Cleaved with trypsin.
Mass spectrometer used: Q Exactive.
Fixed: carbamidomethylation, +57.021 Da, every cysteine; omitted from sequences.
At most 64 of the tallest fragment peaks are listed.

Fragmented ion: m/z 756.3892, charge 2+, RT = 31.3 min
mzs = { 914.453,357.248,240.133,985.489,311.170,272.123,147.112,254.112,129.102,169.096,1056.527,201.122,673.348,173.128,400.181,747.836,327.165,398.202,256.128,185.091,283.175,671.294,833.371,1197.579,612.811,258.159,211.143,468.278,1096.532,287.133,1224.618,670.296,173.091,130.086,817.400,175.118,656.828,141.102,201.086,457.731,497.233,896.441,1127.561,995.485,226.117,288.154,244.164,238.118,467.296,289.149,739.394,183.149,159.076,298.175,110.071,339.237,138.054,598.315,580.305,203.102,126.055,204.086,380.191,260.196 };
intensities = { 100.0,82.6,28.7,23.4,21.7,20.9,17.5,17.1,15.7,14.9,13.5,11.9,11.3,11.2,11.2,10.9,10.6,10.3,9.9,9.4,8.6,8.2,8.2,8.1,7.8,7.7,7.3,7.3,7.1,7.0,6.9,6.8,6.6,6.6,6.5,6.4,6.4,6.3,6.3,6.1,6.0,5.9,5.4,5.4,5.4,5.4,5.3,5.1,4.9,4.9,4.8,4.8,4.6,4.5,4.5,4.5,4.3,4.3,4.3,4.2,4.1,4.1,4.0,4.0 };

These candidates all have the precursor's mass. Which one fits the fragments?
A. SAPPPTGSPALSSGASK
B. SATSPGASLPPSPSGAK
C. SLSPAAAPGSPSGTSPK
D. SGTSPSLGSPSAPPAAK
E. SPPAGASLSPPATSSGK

C; SLSPAAAPGSPSGTSPK. Matched fragment ions of the b and y series: 4 for A, 2 for B, 14 for C, 1 for D and 3 for E.

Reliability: 0.99
Peaks accounted for:
147.112: y1
244.164: y2
673.348: y7
817.400: y9
914.453: y10
457.731: y10++
985.489: y11
1056.527: y12
1127.561: y13
1224.618: y14
612.811: y14++
201.122: b2
288.154: b3
598.315: b7
129.102: y1-H2O
130.086: y1-NH3
896.441: y10-H2O
580.305: b7-H2O
173.128: a2
226.117: internal-APG
238.118: internal-SPA-H2O
240.133: internal-PAA
254.112: internal-SPS-H2O
256.128: internal-SPA
272.123: internal-SPS
298.175: internal-LSP
311.170: internal-PAAA
327.165: internal-SPAA